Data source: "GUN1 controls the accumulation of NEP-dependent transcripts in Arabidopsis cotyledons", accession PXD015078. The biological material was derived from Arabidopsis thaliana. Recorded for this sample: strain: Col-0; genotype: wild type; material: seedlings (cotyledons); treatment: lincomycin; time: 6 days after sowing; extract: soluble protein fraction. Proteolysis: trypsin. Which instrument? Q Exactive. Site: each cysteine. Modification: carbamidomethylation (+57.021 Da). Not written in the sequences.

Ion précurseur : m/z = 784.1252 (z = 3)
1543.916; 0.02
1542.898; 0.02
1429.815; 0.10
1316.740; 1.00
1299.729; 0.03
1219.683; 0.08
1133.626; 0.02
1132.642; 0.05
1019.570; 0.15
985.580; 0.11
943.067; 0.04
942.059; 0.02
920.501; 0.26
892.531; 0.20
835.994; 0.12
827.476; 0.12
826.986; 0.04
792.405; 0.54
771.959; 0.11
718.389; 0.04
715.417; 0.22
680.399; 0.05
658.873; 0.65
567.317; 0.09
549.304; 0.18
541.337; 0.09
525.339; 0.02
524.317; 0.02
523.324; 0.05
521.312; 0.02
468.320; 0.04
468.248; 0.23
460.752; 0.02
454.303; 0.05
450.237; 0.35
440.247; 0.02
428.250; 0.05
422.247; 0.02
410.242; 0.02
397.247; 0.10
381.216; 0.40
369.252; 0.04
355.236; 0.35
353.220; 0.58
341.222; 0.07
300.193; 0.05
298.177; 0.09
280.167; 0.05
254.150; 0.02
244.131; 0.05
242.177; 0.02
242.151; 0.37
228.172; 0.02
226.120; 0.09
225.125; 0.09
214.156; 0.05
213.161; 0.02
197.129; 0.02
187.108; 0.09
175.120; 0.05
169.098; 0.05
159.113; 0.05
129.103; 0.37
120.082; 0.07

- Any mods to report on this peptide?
  Yes; cyclisation to pyroglutamate on the N-terminus.

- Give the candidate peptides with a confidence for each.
  * [Gln->pyro-Glu]-QLGVSVIQLLPSLVKPAQSYAR [firm, 99%]

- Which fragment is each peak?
  159.113 is VS-28 internal | 169.098 is PA internal | 175.120 is y1 | 187.108 is VS internal | 197.129 is a2 | 213.161 is VI internal | 214.156 is IQ-28 internal | 225.125 is b2 | 226.120 is GVS-18 internal | 228.172 is VK internal | 242.151 is IQ internal | 244.131 is GVS internal | 254.150 is a3 | 280.167 is LPS-18 internal | 298.177 is LPS internal | 300.193 is SVI internal | 341.222 is VIQ internal | 353.220 is a4 | 355.236 is IQL internal | 381.216 is b4 | 397.247 is PSLV internal | 428.250 is SVIQ internal | 450.237 is b5-18 | 454.303 is VIQL internal | 460.752 is y8(2+) | 468.248 is b5 | 468.320 is IQLL internal | 525.339 is PSLVK internal | 549.304 is b6-18 | 567.317 is b6 | 658.873 is y12(2+) | 680.399 is b7 | 715.417 is y13(2+) | 771.959 is y14(2+) | 792.405 is y7 | 826.986 is y15-18(2+) | 827.476 is y15-17(2+) | 835.994 is y15(2+) | 892.531 is y16(2+) | 920.501 is y8 | 942.059 is y17(2+) | 985.580 is y18(2+) | 1019.570 is y9 | 1219.683 is y11 | 1316.740 is y12 | 1429.815 is y13 | 1542.898 is y14

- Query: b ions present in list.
  b2, b4, b5, b6 and b7.

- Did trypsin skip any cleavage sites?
  It has none.